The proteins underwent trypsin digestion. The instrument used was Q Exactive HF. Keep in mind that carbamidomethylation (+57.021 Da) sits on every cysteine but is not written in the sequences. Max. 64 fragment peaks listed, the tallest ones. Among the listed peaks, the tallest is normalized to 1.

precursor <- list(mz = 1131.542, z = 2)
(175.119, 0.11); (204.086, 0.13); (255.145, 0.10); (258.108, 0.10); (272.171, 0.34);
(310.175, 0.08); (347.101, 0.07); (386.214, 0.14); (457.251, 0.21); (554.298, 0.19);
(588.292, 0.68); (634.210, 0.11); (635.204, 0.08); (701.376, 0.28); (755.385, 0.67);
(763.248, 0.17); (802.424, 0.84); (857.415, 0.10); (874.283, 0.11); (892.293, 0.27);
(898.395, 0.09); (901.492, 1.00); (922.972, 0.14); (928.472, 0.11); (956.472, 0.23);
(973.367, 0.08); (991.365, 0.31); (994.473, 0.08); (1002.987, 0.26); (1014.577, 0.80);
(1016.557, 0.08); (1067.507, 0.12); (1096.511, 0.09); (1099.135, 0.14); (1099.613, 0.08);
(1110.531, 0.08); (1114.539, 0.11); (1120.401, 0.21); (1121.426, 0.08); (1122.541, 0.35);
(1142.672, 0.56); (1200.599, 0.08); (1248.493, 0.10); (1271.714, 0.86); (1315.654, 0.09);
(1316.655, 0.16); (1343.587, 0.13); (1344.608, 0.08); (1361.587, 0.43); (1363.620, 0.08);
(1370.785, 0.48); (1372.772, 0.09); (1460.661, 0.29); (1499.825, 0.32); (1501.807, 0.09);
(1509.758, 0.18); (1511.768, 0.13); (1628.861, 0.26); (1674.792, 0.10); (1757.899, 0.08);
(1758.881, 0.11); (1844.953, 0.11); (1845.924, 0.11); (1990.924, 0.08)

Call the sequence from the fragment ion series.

The precursor sits at m/z 1131.542 with charge 2+, so the neutral mass is 2261.069 Da.

Starting from water plus a proton (19.018), the y series reads from the C-terminus:
y1 175.119: +156.101 = R
y2 272.171: +97.052 = P
y3 386.214: +114.043 = N
y4 457.251: +71.037 = A
y5 588.292: +131.041 = M
y6 701.376: +113.084 = L/I
y7 802.424: +101.048 = T
y8 901.492: +99.068 = V
y9 1014.577: +113.085 = L/I
y10 1142.672: +128.095 = K
y11 1271.714: +129.042 = E
y12 1370.785: +99.071 = V
y13 1499.825: +129.040 = E
y14 1628.861: +129.036 = E
y15 1757.899: +129.038 = E
How far from the last y ion to MH+? 504.18 = a stretch that the mass alone does not identify

The b series goes from the N-terminus, and its starting value is a proton (1.007):
b ion 258.108: +257.101 = a gap that may be A + W, or C(+57.02) + P, or E + Q (this step gives no order)
b ion 634.210: +376.102 = a stretch that the mass alone does not identify
b ion 763.248: +129.038 = E
b ion 892.293: +129.045 = E
b ion 991.365: +99.072 = V
b ion 1120.401: +129.036 = E
b ion 1248.493: +128.092 = K
b ion 1361.587: +113.094 = L/I
b ion 1460.661: +99.074 = V
b ion 1674.792: +214.131 = a gap that may be L/I + T (this step gives no order)
b ion 1990.924: +316.132 = a gap that may be C(+57.02) + R (this step gives no order)
Going from the last b ion to the whole peptide (MH+ minus water): 253.14 = a gap that may be P + R (this step gives no order)

b 258.108 plus y 1757.899 differs from the neutral mass plus two protons by 247.08 = a gap that may be C(+57.02) + S (this step gives no order)

The steps fix (257.101 Da)(247.08 Da)EEEVEKLVTLMANPR, where a mass stands for residues that they leave open. L stands for leucine or isoleucine, which have the same mass.

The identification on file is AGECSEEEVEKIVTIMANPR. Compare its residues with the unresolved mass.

257.101 = AGE (calculated 257.101)
247.08 = C(cam)S (calculated 247.063)
The whole peptide comes to 2261.067 Da, against 2261.069 measured.

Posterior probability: 99%
Assigned peaks: 901.492 [y8] | 1271.714 [y11] | 802.424 [y7] | 1014.577 [y9] | 588.292 [y5] | 1142.672 [y10] | 1370.785 [y12] | 1361.587 [b12] | 1122.541 [precursor-H2O++] | 272.171 [y2] | 1499.825 [y13] | 991.365 [b9] | 1460.661 [b13] | 701.376 [y6] | 892.293 [b8] | 1628.861 [y14] | 1002.987 [y17++] | 1120.401 [b10] | 457.251 [y4] | 763.248 [b7] | 386.214 [y3] | 922.972 [y16++] | 1343.587 [b12-H2O] | 1067.507 [y18++] | 874.283 [b8-H2O] | 175.119 [y1] | 634.210 [b6] | 1844.953 [y16] | 1674.792 [b15] | 258.108 [b3] | 1248.493 [b11] | 255.145 [y2-NH3] | 994.473 [y17-NH3++] | 1757.899 [y15] | 1990.924 [b18] | 973.367 [b9-H2O] | 347.101 [GEC internal]